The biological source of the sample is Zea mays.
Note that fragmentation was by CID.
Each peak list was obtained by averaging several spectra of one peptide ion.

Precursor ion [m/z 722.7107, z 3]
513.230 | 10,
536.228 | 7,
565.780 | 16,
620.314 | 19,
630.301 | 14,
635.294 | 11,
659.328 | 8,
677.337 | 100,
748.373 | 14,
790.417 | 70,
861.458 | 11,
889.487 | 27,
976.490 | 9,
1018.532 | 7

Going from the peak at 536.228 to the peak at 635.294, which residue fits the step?
With a residue mass of 99.068, valine (V) matches the gap of 99.066.

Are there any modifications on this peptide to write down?
The answer is no.

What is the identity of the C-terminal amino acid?
It is lysine (K).

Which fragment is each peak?
620.314 → y6
677.337 → y7 +G
790.417 → y8 +L
889.487 → y9 +V
1018.532 → y10 +E
536.228 → b5
635.294 → b6 +V
748.373 → b7 +L
861.458 → b8 +L
976.490 → b9 +D
659.328 → y7-H2O

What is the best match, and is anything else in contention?
YAVSDVLLDATEVLGGDSTLK (near certain, 99%)

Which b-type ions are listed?
b5, b6, b7, b8 and b9.

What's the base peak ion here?
Ion y7 is the peak at m/z 677.337: the last 7 residues (GGDSTLK), charge 1+.